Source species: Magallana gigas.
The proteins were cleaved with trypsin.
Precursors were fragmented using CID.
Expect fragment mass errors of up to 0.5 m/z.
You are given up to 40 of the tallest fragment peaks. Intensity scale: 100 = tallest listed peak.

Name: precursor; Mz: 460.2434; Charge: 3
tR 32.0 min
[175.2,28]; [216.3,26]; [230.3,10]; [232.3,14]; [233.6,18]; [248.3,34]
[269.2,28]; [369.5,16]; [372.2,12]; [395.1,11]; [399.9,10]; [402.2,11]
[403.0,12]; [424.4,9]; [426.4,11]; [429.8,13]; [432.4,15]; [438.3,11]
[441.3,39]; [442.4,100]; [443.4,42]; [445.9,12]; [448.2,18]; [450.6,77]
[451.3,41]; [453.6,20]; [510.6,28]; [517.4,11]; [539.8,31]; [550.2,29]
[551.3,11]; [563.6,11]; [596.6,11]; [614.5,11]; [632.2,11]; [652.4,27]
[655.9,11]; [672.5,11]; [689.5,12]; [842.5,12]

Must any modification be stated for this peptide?
No.

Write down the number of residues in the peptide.
12 residues long.

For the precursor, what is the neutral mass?
A neutral mass of 1377.708 Da follows from (m/z − 1.00728) × 3.

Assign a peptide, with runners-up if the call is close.
YHVTIIDAPGHR, probability 99%

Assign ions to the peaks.
175.2	y1
269.2	y5^2
369.5	y3
372.2	a3
539.8	y10^2
614.5	b5
652.4	y6
842.5	b7

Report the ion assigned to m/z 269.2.
The peak at m/z 269.2 is the ion y5^2, which here means the last 5 residues (APGHR), charge 2+.

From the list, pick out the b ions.
b5 and b7.

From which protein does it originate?
Elongation factor 1-alpha (EF1-alpha, Q75W48), residues 85 to 96; number of other genes with the same peptide: 8.